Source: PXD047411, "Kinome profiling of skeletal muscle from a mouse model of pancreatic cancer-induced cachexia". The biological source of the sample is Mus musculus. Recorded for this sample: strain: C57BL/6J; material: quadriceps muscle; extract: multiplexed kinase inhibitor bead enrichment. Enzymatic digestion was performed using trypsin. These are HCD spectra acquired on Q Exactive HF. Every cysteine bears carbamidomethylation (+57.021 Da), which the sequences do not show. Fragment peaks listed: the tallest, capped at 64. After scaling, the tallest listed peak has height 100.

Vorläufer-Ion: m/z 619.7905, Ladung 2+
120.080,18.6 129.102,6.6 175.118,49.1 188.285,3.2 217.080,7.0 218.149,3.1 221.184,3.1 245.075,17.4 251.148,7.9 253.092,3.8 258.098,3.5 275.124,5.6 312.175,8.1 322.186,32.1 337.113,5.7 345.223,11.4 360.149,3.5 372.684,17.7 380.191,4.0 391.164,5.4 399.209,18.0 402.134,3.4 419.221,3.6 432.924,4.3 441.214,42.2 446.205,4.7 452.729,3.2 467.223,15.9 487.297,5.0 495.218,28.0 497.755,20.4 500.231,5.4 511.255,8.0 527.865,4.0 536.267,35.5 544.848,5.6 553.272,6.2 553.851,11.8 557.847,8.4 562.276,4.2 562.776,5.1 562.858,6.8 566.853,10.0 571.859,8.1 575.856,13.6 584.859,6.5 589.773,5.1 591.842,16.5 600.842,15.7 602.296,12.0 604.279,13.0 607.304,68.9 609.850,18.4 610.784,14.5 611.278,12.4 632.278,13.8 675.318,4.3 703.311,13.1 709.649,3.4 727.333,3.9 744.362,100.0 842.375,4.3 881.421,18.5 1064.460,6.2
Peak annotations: y1 +R = 175.118, y2 +H = 312.175, y3 +S = 399.209, y4 +H = 536.267, y5 +A = 607.304, y6 +H = 744.362, y6^2+ = 372.684, y7 +H = 881.421, y7^2+ = 441.214, y8^2+ +L = 497.755, y9^2+ +E = 562.276, b2 +DE = 245.075, b4 +LH = 495.218, b5 +H = 632.278, b6 +A = 703.311, b9 +HSH = 1064.460, y6-17 = 727.333, y9-18^2+ = 553.272, a2 = 217.080, a4 = 467.223, a5 = 604.279, a6 = 675.318, prec-18^2+ = 610.784, prec-17^2+ = 611.278, LH internal = 251.148, HH internal = 275.124, ELH internal = 380.191, y9^2+ isotope = 562.776
Sequence: DELHHAHSHR [99%]
Modifications: none
Theoretical neutral mass: 1237.5701 Da
Explained intensity: 66%
Taxon: Mus musculus
Precursor neutral mass: 1237.566 Da